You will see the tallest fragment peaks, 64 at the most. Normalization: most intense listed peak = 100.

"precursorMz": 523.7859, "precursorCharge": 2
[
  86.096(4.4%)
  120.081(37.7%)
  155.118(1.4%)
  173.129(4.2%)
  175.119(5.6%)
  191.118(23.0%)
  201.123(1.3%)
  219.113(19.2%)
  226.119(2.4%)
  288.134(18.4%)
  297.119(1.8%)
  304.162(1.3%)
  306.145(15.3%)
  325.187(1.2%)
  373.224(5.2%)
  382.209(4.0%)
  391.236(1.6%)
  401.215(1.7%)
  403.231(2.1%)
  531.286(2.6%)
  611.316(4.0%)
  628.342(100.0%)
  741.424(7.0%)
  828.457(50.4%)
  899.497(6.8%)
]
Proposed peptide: FASLPQVER
Chance of being right: 99%
Modified residues: none | Chemical formula: C47H75N13O14 | Theoretical neutral mass: 1045.5556 Da | Cleavages seen: 8 of 8 | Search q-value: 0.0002 | Source protein: WD repeat-containing protein 1 (WDR1, O75083) | Location: 9-17 | Taxon: Homo sapiens
Peak identities: 86.096 [immonium L/I], 120.081 [immonium F], 173.129 [internal SL-CO], 175.119 [y1], 191.118 [a2], 201.123 [internal SL], 219.113 [b2], 226.119 [internal PQ], 288.134 [b3-H2O], 304.162 [y2], 306.145 [b3], 325.187 [internal PQV], 401.215 [b4-H2O], 403.231 [y3], 531.286 [y4], 611.316 [y5-NH3], 628.342 [y5], 741.424 [y6], 828.457 [y7], 899.497 [y8]

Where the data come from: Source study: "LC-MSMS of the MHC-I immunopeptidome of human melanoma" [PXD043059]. Organism: Homo sapiens. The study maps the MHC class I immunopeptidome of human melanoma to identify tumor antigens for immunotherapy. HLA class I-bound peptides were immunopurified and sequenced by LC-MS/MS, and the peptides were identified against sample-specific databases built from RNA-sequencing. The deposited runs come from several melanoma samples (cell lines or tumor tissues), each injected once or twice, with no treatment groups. Sample details: extract: MHC class I immunoprecipitated peptides. Proteolytic digestion was not part of the sample preparation. Recorded on orbitrap.